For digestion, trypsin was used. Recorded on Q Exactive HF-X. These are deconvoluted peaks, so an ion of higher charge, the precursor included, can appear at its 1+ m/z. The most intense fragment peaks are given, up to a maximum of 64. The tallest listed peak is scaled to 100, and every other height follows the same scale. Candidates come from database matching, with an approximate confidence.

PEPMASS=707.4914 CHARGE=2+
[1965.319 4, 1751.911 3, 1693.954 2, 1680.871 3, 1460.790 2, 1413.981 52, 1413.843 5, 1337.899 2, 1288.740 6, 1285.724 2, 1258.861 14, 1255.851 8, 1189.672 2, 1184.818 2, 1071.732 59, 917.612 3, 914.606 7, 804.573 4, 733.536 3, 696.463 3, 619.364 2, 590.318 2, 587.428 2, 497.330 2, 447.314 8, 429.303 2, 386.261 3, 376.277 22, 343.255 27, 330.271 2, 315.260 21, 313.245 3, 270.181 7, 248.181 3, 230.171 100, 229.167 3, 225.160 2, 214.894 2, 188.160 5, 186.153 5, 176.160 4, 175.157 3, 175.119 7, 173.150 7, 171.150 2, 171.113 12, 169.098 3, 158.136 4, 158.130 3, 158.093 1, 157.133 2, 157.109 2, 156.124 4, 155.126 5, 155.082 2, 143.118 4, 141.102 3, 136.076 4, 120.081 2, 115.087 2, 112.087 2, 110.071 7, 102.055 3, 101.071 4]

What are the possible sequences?
[+229.1629]-LPGIAK[+229.1629]K[+229.1629]
Estimated confidence: probable

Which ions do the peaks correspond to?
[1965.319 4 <none>, 1751.911 3 <none>, 1693.954 2 <none>, 1680.871 3 <none>, 1460.790 2 <none>, 1413.981 52 <precursor>, 1413.843 5 <none>, 1337.899 2 <none>, 1288.740 6 <none>, 1285.724 2 <none>, 1258.861 14 <none>, 1255.851 8 <none>, 1189.672 2 <none>, 1184.818 2 <none>, 1071.732 59 <y6>, 917.612 3 <none>, 914.606 7 <none>, 804.573 4 <y3>, 733.536 3 <y2>, 696.463 3 <PGIAK[+229.1629] internal>, 619.364 2 <none>, 590.318 2 <none>, 587.428 2 <none>, 497.330 2 <b3>, 447.314 8 <none>, 429.303 2 <none>, 386.261 3 <none>, 376.277 22 <y1>, 343.255 27 <b1>, 330.271 2 <none>, 315.260 21 <a1>, 313.245 3 <none>, 270.181 7 <none>, 248.181 3 <none>, 230.171 100 <cleaved tag>, 229.167 3 <none>, 225.160 2 <none>, 214.894 2 <none>, 188.160 5 <none>, 186.153 5 <none>, 176.160 4 <none>, 175.157 3 <none>, 175.119 7 <none>, 173.150 7 <none>, 171.150 2 <none>, 171.113 12 <none>, 169.098 3 <none>, 158.136 4 <none>, 158.130 3 <none>, 158.093 1 <none>, 157.133 2 <none>, 157.109 2 <none>, 156.124 4 <none>, 155.126 5 <none>, 155.082 2 <none>, 143.118 4 <none>, 141.102 3 <none>, 136.076 4 <none>, 120.081 2 <none>, 115.087 2 <none>, 112.087 2 <none>, 110.071 7 <none>, 102.055 3 <none>, 101.071 4 <none>]

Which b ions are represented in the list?
b1 and b3.

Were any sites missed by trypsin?
1, located after K6.

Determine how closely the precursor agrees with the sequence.
The m/z calculates to 707.4917, so the error is -0.4 ppm.